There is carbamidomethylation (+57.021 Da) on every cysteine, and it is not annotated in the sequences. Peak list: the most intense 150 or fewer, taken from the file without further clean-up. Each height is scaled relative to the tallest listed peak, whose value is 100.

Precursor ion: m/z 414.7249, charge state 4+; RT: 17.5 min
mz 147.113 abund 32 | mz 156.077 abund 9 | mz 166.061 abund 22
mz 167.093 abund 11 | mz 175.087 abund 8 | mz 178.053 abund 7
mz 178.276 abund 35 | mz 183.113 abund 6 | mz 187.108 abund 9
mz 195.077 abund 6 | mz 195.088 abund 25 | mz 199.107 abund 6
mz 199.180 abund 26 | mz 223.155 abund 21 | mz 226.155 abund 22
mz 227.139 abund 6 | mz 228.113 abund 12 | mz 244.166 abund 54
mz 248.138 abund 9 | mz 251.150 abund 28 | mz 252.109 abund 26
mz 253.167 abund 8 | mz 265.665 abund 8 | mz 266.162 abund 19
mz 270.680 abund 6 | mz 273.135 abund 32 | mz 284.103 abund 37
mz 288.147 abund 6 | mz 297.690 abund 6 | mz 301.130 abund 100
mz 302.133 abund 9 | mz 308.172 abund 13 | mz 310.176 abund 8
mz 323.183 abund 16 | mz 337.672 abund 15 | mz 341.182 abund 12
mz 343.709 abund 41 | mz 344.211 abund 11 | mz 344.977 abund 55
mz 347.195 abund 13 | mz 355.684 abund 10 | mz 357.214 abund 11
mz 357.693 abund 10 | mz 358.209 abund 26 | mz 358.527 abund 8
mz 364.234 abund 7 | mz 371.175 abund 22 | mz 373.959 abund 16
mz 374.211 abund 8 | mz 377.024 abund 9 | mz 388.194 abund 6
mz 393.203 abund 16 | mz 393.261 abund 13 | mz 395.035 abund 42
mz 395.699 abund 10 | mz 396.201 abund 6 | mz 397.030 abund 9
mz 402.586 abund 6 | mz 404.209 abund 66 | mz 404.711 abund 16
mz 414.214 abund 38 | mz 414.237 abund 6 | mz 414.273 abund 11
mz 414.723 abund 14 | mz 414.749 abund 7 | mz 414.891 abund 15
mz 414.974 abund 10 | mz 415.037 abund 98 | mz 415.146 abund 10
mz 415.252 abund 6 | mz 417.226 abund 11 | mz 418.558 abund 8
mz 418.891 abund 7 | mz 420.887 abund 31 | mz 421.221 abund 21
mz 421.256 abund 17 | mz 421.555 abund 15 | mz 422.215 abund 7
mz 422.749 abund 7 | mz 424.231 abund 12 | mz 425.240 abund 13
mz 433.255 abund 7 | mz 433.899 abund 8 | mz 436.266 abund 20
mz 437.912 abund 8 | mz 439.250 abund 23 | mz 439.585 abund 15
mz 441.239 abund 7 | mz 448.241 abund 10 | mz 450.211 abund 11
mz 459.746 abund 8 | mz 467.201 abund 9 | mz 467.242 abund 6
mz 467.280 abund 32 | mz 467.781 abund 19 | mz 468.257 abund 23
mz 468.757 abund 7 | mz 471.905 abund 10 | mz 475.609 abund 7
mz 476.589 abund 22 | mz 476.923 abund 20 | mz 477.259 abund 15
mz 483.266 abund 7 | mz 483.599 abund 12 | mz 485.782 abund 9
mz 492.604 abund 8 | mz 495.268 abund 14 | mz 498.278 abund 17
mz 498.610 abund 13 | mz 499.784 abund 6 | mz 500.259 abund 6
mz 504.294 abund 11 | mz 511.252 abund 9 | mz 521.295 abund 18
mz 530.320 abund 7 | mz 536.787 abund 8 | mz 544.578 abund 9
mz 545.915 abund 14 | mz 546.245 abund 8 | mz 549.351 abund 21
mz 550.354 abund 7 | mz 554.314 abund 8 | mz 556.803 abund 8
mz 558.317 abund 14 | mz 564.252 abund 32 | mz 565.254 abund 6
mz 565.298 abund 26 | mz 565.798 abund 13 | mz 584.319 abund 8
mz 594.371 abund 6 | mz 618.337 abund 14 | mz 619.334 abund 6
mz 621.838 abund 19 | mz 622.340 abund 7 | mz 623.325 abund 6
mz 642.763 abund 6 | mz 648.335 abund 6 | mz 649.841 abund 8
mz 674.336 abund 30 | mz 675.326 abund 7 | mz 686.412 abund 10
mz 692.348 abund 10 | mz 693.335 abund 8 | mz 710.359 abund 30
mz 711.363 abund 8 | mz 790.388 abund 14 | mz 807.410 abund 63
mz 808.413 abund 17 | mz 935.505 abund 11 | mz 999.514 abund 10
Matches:
1. YHLLGHKPSQHNPK (confidence 0.99)
Molecular formula: C75H114N24O19
Calculated mass: 1654.8692 Da
Mass error: +0.8 ppm
Bond coverage: 13 of 13
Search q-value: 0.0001
Protein match: Ubiquitin carboxyl-terminal hydrolase 30 (USP30, Q70CQ3)
Location: 356-369
Protein's organism: Homo sapiens
Precursor neutral mass: 1654.870 Da
Residues the ladder does not order: none
Annotation: y1 at 147.113 | y2-H2O at 226.155 | y2-NH3 at 227.139 | y2 at 244.166 | y4^2 at 248.138 | a2 at 273.135 | b2 at 301.130 | b2 iso1 at 302.133 | internal LGH at 308.172 | internal GHK at 323.183 | y3-NH3 at 341.182 | y6^2 at 355.684 | y3 at 358.209 | internal HLL at 364.234 | y13^4 at 373.959 | y13^4 iso1 at 374.211 | y7-NH3^2 at 395.699 | y7-NH3^2 iso1 at 396.201 | y7^2 at 404.209 | y7^2 iso1 at 404.711 | precursor^4 at 414.723 | precursor^4 iso1 at 414.974 | internal HLLG at 421.256 | b7^2 at 425.240 | internal LGHK at 436.266 | internal PSQH at 450.211 | y8-NH3^2 at 459.746 | internal SQHN at 467.201 | y8^2 at 468.257 | y8^2 iso1 at 468.757 | y4-H2O at 477.259 | y4 at 495.268 | y13^3 at 498.278 | y13^3 iso1 at 498.610 | y9^2 at 536.787 | internal PSQHN at 564.252 | internal PSQHN iso1 at 565.254 | y10^2 at 565.298 | y10^2 iso1 at 565.798 | b5 at 584.319 | y11^2 at 621.838 | y11^2 iso1 at 622.340 | y5 at 623.325 | b11^2 at 649.841 | y6-H2O at 692.348 | y6-NH3 at 693.335 | y6 at 710.359 | y6 iso1 at 711.363 | y7-NH3 at 790.388 | y7 at 807.410 | y7 iso1 at 808.413 | y8 at 935.505
Likely also present: LRYANNSNYK, charge 3, m/z 414.88; its peaks: y2 at 310.176 | b3 at 433.255 | b4 at 504.294 | y4 at 511.252 | b5 at 618.337

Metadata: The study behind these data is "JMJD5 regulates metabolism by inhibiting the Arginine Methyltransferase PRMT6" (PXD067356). The study's record names Homo sapiens and Mus musculus. The study asks how the dioxygenase JMJD5 acts on its targets and identifies arginine hydroxylation of ISY1, which then inhibits PRMT6. These runs analyse ISY1 in the presence of wild-type or catalytically dead JMJD5, in triplicate, presumably to detect the JMJD5-dependent hydroxylation. Sample conditions: genotype: JMJD5 wild type. The proteins had been digested by trypsin. Precursors were fragmented using HCD; instrument: Orbitrap Fusion Lumos.